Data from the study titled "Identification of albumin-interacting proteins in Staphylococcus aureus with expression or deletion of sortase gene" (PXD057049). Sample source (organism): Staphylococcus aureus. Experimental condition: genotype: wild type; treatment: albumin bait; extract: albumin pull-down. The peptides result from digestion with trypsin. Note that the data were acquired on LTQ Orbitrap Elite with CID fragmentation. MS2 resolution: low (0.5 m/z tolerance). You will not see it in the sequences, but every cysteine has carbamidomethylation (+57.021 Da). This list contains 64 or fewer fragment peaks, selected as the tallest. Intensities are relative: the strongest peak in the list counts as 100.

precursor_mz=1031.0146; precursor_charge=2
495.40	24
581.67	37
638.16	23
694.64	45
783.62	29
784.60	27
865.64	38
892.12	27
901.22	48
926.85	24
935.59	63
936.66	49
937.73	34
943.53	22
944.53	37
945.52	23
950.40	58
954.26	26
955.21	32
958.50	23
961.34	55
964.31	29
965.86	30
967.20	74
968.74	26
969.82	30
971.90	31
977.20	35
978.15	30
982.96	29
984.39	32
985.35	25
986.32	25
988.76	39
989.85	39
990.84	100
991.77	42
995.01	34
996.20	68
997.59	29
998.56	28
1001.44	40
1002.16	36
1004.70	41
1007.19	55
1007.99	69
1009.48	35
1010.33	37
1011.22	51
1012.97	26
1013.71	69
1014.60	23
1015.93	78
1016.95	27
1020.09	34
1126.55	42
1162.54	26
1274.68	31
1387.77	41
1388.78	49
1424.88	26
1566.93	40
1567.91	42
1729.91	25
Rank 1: unidentified